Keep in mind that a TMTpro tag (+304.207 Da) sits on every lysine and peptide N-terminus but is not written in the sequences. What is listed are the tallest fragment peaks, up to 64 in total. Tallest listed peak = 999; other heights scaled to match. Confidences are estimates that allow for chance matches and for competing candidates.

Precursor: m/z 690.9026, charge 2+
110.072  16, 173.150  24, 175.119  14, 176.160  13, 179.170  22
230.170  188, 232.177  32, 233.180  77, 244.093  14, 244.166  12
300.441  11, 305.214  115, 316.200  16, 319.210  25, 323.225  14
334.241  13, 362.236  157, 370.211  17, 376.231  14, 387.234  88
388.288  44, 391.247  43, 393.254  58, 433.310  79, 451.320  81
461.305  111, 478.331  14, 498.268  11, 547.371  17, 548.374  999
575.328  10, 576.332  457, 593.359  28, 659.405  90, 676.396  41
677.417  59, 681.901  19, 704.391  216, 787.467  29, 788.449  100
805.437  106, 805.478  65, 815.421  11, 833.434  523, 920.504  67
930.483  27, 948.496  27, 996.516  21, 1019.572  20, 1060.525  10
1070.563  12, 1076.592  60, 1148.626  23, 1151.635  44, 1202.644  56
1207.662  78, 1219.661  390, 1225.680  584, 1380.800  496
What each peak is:
  451.32 y1 +K
  548.37 y2 +P
  677.42 y3 +E
  805.48 y4 +Q
  920.50 y5 +D
  1019.57 y6 +V
  362.24 b1 +G
  461.31 b2 +V
  576.33 b3 +D
  704.39 b4 +Q
  833.43 b5 +E
  930.48 b6 +P
  659.41 y3-18
  787.47 y4-18
  788.45 y4-17
  815.42 b5-18
  334.24 a1
  433.31 a2
  676.40 a4
  805.44 a5
  681.90 p-18^2
  1380.80 p
  244.09 int(DQ)
  305.21 whole tag
Best hit: GVDQEPK
How sure: 0.99
Modified residues: only the fixed ones; Chemical formula: C48[13C]14H103N11[15N]4O19; Mass error: +0.1 ppm; Explained intensity: 65%; Source protein: Cadherin-13 (CDH13, P55290); Protein positions: 179-185

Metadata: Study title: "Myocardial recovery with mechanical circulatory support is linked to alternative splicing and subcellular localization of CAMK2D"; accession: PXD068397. Organism of origin: Homo sapiens. Cleavage enzyme: trypsin. Measurements were performed with Q Exactive HF-X as the instrument. Charge deconvolution was applied to those fragments whose charge was readable.